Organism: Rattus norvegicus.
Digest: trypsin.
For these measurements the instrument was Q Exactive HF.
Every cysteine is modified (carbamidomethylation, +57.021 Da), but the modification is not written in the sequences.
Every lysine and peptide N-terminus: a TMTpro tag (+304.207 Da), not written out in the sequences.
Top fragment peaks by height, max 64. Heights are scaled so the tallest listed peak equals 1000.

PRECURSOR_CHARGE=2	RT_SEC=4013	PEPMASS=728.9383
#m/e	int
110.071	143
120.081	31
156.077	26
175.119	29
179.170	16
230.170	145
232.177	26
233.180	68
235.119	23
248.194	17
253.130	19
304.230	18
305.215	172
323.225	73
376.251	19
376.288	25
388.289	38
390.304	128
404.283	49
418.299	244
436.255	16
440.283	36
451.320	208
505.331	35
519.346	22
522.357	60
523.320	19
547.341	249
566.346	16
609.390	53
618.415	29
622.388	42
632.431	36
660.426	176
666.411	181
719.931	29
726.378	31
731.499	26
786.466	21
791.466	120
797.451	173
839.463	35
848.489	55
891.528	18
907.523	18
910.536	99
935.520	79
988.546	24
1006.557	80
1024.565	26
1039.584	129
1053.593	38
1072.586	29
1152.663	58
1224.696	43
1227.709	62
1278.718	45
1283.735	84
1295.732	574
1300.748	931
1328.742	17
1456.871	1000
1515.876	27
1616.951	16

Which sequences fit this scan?
* IEIMGSAK (firm, 99%)

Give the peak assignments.
y1 = 451.320; y2 = 522.357; y3 = 609.390; y4 = 666.411; y5 = 797.451; y6 = 910.536; y7 = 1039.584; b1 = 418.299; b2 = 547.341; b3 = 660.426; b4 = 791.466; b5 = 848.489; b6 = 935.520; b7 = 1006.557; y2-NH3 = 505.331; b7-H2O = 988.546; a1 = 390.304; a2 = 519.346; a3 = 632.431; a6 = 907.523; parent-H2O^2 = 719.931; parent = 1456.871; whole tag = 305.215

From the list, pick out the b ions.
b1, b2, b3, b4, b5, b6 and b7.

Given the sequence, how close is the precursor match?
The calculated m/z is 728.9381, so the error is +0.3 ppm.

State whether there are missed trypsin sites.
Missed cleavages: none.

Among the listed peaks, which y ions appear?
y1, y2, y3, y4, y5, y6 and y7.